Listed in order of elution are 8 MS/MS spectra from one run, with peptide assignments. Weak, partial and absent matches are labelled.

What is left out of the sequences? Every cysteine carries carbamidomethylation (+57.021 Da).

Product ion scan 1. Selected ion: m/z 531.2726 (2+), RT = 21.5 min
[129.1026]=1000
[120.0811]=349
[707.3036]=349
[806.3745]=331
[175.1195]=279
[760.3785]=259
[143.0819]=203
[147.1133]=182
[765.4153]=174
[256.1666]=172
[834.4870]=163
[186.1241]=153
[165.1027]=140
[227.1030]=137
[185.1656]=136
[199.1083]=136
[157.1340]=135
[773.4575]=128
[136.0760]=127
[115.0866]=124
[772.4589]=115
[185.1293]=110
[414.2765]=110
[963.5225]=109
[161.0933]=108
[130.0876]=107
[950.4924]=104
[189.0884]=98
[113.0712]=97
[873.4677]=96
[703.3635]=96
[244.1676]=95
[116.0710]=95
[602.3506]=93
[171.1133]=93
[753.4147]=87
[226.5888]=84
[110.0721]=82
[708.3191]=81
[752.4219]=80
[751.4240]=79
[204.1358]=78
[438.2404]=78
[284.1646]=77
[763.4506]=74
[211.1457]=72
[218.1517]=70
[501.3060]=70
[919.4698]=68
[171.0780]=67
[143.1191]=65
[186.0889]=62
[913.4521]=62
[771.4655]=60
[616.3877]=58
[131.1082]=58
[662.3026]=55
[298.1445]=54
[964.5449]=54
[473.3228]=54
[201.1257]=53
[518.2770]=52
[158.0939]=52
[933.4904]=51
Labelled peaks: 147.1133 [y1+ +K], 204.1358 [y2+ +G], 518.2770 [y4+ +WQ], 703.3635 [y6+ +GQ], 760.3785 [y7+ +G], 873.4677 [y8+ +L], 189.0884 [b2+ +ST], 129.1026 [y1-H2O+], 130.0876 [y1-NH3+], 186.1241 [y2-H2O+], 171.0780 [b2-H2O+], 284.1646 [b3-H2O+], 161.0933 [a2+]
Rank 1: STLGGQWQGK - 90%

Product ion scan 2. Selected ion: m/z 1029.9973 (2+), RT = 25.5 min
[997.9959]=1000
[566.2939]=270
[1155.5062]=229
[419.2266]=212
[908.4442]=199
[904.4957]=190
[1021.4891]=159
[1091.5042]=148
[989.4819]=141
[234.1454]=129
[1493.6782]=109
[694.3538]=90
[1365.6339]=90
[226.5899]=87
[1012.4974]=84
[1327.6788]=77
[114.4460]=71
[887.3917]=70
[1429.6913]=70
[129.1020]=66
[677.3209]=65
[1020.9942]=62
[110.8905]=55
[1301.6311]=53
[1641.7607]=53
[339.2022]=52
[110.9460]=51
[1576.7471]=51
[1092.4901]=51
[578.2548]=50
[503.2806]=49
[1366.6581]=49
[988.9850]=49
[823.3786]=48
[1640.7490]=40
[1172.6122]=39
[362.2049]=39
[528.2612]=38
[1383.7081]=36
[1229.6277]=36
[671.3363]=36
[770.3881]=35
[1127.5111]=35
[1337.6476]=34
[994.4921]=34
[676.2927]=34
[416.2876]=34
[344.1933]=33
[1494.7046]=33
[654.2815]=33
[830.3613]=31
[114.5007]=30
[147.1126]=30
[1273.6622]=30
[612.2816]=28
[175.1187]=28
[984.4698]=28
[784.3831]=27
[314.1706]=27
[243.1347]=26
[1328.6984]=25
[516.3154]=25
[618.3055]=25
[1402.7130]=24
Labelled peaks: 147.1126 [y1+ +K], 234.1454 [y2+ +S], 362.2049 [y3+ +Q], 419.2266 [y4+ +G], 566.2939 [y5+ +F], 694.3538 [y6+ +Q], 904.4957 [y8+ +PL], 1172.6122 [y11+ +PGN], 1229.6277 [y12+ +G], 1383.7081 [y14+ +PG], 676.2927 [b8+], 830.3613 [b10+ +PG], 887.3917 [b11+ +G], 1155.5062 [b14+ +PGN], 578.2548 [b14++], 1365.6339 [b16+ +PL], 1493.6782 [b17+ +Q], 1640.7490 [b18+ +F], 129.1020 [y1-H2O+], 344.1933 [y3-H2O+], 677.3209 [y6-NH3+], 1366.6581 [y14-NH3+], 823.3786 [b11-CH4SO+], 1091.5042 [b14-CH4SO+], 1301.6311 [b16-CH4SO+], 1429.6913 [b17-CH4SO+], 1127.5111 [a14+], 1337.6476 [a16+], 997.9959 [p-CH4SO++], 1020.9942 [p-H2O++], 1021.4891 [p-NH3++], 339.2022 [internal PLQ], 1641.7607 [b18+ M+1]
Rank 1: RSGGGM(ox)GGPGGPGNPLQFGQSK - 90%

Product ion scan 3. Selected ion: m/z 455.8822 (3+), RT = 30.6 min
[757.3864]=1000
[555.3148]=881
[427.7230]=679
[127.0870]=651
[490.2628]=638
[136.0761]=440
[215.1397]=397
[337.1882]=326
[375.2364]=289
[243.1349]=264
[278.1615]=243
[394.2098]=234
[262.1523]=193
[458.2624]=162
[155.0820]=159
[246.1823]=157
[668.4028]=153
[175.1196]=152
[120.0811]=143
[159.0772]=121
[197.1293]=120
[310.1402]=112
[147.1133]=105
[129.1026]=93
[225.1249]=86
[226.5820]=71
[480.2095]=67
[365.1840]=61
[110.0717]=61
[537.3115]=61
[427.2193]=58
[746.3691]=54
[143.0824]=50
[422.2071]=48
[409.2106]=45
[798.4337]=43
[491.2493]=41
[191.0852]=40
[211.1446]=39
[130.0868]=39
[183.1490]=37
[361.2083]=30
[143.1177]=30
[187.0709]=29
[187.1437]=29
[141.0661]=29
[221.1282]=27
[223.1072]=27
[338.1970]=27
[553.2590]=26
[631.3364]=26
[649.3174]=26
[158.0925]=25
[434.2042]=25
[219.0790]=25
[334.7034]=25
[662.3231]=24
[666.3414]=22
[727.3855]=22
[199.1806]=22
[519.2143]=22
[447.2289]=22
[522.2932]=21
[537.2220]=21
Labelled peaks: 147.1133 [y1+ +K], 727.3855 [y6+], 798.4337 [y7+ +A], 187.0709 [b2+ +DA], 129.1026 [y1-H2O+], 130.0868 [y1-NH3+], 159.0772 [a2+], 110.0717 [Imm-H], 136.0761 [Imm-Y]
Rank 1: DAYSMACLHVAK - 90%

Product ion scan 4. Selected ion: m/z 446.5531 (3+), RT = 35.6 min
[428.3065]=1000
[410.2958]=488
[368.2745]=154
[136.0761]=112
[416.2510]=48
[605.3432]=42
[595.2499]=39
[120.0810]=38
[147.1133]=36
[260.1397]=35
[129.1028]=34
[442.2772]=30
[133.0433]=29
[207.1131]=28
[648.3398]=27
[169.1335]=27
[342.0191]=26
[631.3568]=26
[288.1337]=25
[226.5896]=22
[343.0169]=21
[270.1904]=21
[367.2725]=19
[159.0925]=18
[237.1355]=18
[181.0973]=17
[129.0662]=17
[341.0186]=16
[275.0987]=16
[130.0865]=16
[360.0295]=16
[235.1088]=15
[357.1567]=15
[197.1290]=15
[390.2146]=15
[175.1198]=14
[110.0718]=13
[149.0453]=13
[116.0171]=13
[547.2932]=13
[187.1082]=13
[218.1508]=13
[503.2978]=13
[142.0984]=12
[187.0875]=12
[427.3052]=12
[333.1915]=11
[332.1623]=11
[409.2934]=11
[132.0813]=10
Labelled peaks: 147.1133 [y1+ +K], 218.1508 [y2+ +A], 416.2510 [y4+ +PT], 547.2932 [y5+ +M], 648.3398 [y6+ +T], 235.1088 [b2+ +YA], 332.1623 [b3+ +P], 129.1028 [y1-H2O+], 130.0865 [y1-NH3+], 207.1131 [a2+], 133.0433 [Imm-C(cam)], 136.0761 [Imm-Y]
Rank 1: YAPVCVTMPTAK - 90%
Likely co-fragmented peptide: HVEDNLGALGWK (3+, m/z 446.91): 237.1355 [b2+], 333.1915 [y2+], 390.2146 [y3+], 503.2978 [y4+], 595.2499 [b5+], 631.3568 [y6+]

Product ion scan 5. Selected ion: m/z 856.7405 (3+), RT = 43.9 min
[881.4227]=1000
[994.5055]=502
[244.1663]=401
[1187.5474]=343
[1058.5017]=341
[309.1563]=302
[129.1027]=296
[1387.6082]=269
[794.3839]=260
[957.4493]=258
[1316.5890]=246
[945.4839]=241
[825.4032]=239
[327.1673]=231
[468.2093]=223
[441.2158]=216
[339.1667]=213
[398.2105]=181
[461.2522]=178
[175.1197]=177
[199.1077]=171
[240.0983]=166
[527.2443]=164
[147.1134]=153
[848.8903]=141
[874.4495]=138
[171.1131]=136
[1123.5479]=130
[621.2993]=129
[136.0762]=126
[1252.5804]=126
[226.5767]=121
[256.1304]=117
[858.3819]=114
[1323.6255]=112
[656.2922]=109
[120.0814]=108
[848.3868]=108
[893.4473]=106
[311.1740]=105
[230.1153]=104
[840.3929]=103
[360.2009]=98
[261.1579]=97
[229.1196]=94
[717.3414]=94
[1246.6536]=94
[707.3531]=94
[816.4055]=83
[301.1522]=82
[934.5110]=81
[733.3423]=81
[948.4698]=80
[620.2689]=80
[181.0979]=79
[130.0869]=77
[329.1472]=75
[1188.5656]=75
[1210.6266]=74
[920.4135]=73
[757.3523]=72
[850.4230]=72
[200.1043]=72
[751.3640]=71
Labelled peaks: 147.1134 [y1+ +K], 261.1579 [y2+ +N], 621.2993 [y5+ +CSI], 881.4227 [y7+ +PY], 441.2158 [y7++], 994.5055 [y8+ +L], 717.3414 [b7+], 129.1027 [y1-H2O+], 130.0869 [y1-NH3+], 256.1304 [b3-H2O+], 301.1522 [internal SNV], 329.1472 [internal DNV], 136.0762 [Imm-Y]
Rank 1: ATTEQSVGGDNVDSNVLPYCSINK - 90%

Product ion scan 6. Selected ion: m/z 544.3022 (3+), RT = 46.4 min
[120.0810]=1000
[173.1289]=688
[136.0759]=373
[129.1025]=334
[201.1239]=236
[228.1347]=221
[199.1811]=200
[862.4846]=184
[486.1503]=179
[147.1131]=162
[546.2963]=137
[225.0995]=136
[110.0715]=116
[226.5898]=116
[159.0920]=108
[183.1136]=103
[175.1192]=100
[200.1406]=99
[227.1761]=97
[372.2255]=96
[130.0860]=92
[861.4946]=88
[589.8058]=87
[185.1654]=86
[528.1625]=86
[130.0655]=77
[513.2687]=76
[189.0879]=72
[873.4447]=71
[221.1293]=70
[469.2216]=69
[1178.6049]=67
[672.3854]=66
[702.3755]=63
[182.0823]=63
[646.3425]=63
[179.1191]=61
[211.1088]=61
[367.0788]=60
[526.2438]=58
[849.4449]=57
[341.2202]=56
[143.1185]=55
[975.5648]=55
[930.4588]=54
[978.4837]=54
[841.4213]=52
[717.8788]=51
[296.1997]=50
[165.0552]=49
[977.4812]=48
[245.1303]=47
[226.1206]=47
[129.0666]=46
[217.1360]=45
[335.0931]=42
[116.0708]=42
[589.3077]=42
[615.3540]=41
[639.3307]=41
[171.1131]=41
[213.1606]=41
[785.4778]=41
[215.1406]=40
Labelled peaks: 147.1131 [y1+ +K], 977.4812 [y8+], 589.3077 [y10++ +SL], 228.1347 [b2+ +IN], 341.2202 [b3+ +L], 129.1025 [y1-H2O+], 130.0860 [y1-NH3+], 211.1088 [b2-NH3+], 200.1406 [a2+], 978.4837 [y8+ M+1]
Rank 1: INLLSLELKDSEEK - 90%

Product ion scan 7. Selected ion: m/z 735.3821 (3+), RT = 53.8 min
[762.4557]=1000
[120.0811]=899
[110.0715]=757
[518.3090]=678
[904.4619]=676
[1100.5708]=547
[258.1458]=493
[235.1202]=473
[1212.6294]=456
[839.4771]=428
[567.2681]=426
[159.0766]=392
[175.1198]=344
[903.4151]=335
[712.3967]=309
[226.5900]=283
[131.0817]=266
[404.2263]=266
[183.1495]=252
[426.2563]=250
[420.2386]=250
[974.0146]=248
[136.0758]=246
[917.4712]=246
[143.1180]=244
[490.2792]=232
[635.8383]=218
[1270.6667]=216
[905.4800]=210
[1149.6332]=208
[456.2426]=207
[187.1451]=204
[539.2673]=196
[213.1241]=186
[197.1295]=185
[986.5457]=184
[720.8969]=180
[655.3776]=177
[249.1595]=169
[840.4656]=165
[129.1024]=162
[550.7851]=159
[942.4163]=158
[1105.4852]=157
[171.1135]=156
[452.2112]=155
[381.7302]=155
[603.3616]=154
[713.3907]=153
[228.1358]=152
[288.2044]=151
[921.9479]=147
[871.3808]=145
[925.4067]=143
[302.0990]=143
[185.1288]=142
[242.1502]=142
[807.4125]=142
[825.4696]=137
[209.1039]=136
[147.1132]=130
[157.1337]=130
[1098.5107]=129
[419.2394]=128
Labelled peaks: 175.1198 [y1+ +R], 288.2044 [y2+ +I], 762.4557 [y6+], 381.7302 [y6++], 1149.6332 [y10+], 185.1288 [b2+ +LA], 871.3808 [b8+], 942.4163 [b9+ +A], 157.1337 [a2+], 136.0758 [Imm-Y]
Rank 1: LAEQDENAAISSNVPYTIIR - 90%

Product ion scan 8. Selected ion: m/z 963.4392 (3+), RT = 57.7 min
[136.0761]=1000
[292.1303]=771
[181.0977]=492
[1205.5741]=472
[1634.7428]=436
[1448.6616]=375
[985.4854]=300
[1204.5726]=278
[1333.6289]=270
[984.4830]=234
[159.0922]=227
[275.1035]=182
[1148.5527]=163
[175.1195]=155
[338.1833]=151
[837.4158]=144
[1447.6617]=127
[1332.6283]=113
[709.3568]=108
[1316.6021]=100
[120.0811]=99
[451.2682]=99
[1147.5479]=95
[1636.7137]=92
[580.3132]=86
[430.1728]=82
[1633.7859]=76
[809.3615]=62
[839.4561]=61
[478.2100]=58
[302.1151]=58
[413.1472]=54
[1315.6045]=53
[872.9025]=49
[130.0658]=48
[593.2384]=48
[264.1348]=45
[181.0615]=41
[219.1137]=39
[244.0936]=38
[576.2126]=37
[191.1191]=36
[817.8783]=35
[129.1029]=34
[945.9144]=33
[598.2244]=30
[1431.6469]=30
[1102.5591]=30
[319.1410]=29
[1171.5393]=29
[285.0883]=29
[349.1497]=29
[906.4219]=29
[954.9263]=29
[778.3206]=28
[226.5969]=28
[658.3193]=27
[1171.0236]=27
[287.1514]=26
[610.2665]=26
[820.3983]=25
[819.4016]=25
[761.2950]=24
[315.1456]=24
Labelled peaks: 175.1195 [y1+ +R], 906.4219 [y8+], 1171.0236 [y21++], 219.1137 [b2+ +FA], 1147.5479 [y10-H2O+], 1333.6289 [b12-H2O+], 191.1191 [a2+], 120.0811 [Imm-F]
Rank 1: FAEEANAEFDKVGEDAMKDLDEASTR - 60%

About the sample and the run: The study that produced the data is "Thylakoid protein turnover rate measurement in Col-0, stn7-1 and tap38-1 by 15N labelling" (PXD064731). Organism(s): Arabidopsis thaliana. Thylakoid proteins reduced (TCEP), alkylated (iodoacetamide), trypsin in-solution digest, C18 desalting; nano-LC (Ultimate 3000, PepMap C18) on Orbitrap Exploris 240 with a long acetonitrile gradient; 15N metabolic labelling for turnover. Recorded for this sample: strain: Col-0; genotype: wild type; treatment: 15N metabolic labelling. Proteins were subjected to digestion with trypsin. How were the spectra acquired? On Orbitrap Exploris 240, using HCD.